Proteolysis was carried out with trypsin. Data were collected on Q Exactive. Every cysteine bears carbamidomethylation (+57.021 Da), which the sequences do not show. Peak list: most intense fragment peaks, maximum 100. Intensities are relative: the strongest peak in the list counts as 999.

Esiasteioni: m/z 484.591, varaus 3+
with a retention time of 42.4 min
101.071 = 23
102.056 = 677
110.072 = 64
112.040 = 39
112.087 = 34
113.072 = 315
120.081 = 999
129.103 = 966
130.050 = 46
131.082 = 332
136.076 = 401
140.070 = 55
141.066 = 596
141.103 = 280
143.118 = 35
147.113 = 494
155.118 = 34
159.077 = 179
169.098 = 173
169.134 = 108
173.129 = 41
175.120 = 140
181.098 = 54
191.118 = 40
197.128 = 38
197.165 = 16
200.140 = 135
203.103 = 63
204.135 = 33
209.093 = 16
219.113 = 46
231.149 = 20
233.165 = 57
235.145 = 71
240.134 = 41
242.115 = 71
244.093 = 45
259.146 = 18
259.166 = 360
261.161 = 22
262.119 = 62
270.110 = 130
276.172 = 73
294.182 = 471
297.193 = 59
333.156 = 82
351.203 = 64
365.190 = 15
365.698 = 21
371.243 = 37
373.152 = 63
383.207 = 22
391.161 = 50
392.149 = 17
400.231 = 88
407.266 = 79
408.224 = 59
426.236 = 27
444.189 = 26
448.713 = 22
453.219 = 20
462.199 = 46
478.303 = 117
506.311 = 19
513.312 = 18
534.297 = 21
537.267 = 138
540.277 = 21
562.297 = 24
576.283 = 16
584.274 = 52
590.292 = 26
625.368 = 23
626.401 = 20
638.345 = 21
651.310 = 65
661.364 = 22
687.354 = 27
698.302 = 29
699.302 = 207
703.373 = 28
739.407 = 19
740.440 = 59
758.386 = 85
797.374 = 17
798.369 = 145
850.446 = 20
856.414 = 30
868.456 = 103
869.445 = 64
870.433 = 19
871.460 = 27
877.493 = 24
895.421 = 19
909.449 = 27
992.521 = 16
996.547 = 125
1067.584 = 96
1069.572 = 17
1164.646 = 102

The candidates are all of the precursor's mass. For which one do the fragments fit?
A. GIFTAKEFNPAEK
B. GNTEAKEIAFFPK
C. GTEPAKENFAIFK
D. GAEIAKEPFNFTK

Option: C; peptide: GTEPAKENFAIFK. Matched b and y ion counts: 1 for A, 2 for B, 13 for C and 1 for D.

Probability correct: 99%
Peak annotations: Imm-E 102.056; Imm-F 120.081; y1-H2O 129.103; a2 131.082; b2-H2O 141.066; y1 147.113; b2 159.077; y3 2+ 204.135; b3-H2O 270.110; y2-H2O 276.172; y2 294.182; internal-PAK 297.193; internal-NFA 333.156; internal-ENF-H2O 373.152; internal-ENF 391.161; y3 407.266; internal-EPAK 426.236; internal-ENFA 462.199; y4 478.303; y9 2+ 534.297; internal-PAKEN 540.277; y5 625.368; y11-H2O 2+ 638.345; y6 739.407; y7-H2O 850.446; y7 868.456; y8 996.547; y9 1067.584; y10 1164.646